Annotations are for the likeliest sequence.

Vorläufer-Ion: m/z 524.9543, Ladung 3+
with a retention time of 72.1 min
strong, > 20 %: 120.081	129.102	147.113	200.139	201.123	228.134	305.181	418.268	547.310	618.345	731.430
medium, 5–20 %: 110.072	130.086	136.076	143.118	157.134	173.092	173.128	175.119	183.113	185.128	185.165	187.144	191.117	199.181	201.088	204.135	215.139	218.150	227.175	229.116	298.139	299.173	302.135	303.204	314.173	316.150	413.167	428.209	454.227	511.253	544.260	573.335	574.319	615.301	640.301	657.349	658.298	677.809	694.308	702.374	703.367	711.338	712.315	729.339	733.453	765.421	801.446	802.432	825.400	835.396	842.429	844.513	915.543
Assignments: y6 = 618.345, y7 = 731.430, a2 = 200.139, y5 = 547.310, y1-H2O = 129.102, y2-NH3 = 201.123, y3 = 305.181, y1 = 147.113, y4 = 418.268, b2 = 228.134, b7 = 729.339, AE internal = 201.088, LA-CO internal = 157.134, LA internal = 185.128, LL-CO internal = 199.181, y8 = 844.513, b7-NH3 = 712.315, y9 = 915.543, b6 = 658.298, y1-NH3 = 130.086, y2 = 218.150, LAE internal = 314.173, b4 = 428.209, AET internal = 302.135, b3 = 299.173, b7-H2O = 711.338, b6-H2O = 640.301, b8 = 842.429, AE-CO internal = 173.092, b5-H2O = 511.253, b8-NH3 = 825.400, LL internal = 227.175, y11^2+ = 573.335
ID: NLAETEALLAELSAK
Reliability: 0.99
PTMs: none
Precursor mass error: +0.3 ppm
Matched intensity: 67%
Bonds covered: 12 of 14
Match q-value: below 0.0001
Measured neutral mass: 1571.841 Da

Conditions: Organism of origin: Maribacter sp. MAR_2009_72. Cells pelleted, bead-beating lysis, short SDS-PAGE run, in-gel trypsin digestion, C18 desalting; EASY-nLC 1200 with self-packed C18 column, 85 min gradient, Q Exactive HF data-dependent top 15 acquisition, label-free quantification. The digest was prepared with trypsin. Acquired on Q Exactive HF with HCD.